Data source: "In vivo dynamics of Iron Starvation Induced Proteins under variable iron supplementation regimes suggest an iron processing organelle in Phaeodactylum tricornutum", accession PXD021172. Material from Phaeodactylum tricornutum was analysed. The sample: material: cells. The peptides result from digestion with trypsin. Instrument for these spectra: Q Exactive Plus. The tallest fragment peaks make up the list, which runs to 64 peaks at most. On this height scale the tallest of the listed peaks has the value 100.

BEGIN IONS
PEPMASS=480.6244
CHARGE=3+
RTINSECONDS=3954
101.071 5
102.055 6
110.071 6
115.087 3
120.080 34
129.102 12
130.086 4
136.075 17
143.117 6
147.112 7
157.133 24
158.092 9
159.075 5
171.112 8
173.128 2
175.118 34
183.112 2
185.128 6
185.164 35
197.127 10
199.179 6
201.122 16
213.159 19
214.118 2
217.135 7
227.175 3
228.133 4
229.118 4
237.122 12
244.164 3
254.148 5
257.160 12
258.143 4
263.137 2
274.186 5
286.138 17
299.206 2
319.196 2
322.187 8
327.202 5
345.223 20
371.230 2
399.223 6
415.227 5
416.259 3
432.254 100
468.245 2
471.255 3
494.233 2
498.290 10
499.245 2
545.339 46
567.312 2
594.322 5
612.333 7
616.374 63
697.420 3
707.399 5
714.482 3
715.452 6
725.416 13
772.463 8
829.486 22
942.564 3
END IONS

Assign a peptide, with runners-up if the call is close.
VLLGDLGGVAISAVR
How sure: very high
Lower-ranked matches: none

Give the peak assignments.
y(4) at 432.254 | y(6) at 616.374 | y(5) at 545.339 | a(2) at 185.164 | y(1) at 175.118 | int(AI-CO) at 157.133 | y(9) at 829.486 | y(3) at 345.223 | b(2) at 213.159 | int(LGD) at 286.138 | int(IS) at 201.122 | b(8) at 725.416 | y(2)-NH3 at 257.160 | b(5) at 498.290 | y(1)-NH3 at 158.092 | int(LG) at 171.112 | y(8) at 772.463 | int(AI) at 185.128 | int(LL-CO) at 199.179 | int(LLGD) at 399.223 | int(LG-CO) at 143.117 | int(LGGV) at 327.202 | b(8)-H2O at 707.399 | int(SA) at 159.075 | y(2) at 274.186 | y(4)-NH3 at 415.227 | int(SAV) at 258.143 | int(DL) at 229.118 | int(LGG) at 228.133 | int(LL) at 227.175 | a(8) at 697.420 | y(10) at 942.564 | int(IS-CO) at 173.128 | int(IS-H2O) at 183.112 | int(VAIS) at 371.230 | int(GGV) at 214.118

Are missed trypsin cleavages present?
No missed cleavages.